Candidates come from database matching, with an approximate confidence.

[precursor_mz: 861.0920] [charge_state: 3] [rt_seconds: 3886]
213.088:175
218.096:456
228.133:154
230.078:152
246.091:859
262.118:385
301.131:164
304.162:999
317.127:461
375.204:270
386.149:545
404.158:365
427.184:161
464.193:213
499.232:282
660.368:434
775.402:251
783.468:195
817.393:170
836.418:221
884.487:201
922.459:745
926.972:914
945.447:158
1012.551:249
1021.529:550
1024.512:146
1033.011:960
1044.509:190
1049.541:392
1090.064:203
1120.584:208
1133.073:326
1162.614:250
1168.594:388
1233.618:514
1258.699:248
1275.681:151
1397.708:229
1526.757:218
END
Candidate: NMASLPDPTKEYNVVFDLKDER [0.99]
PTMs: none; Molecular formula: C113H177N29O38S; Theoretical neutral mass: 2580.2530 Da; Mass error: +0.5 ppm; Explained intensity: 67%; Backbone bonds with an ion: 13 of 21; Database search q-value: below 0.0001
What each peak is: int. PD = 213.088 | a2 = 218.096 | b2 = 246.091 | y2 = 304.162 | b3 = 317.127 | b4-H2O = 386.149 | b4 = 404.158 | b5-H2O = 499.232 | y5 = 660.368 | y6 = 775.402 | y7 = 922.459 | y15++ = 926.972 | y8 = 1021.529 | y17-NH3++ = 1024.512 | y17++ = 1033.011 | y9 = 1120.584 | y19++ = 1133.073 | y20++ = 1168.594 | y11 = 1397.708 | y12 = 1526.757

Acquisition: The biological source of the sample is Maribacter sp. MAR_2009_72. Cells pelleted, bead-beating lysis, short SDS-PAGE run, in-gel trypsin digestion, C18 desalting; EASY-nLC 1200 with self-packed C18 column, 85 min gradient, Q Exactive HF data-dependent top 15 acquisition, label-free quantification. Recorded for this sample: strain: MAR_2009_72 (DSM 29384); material: cells; medium: HaHa_100V with 0.3 g/L casamino acids; treatment: galactose; dose: 2 g/L; time: harvest at OD600 0.25. The protease here was trypsin. Acquisition details: instrument Q Exactive HF, fragmentation HCD.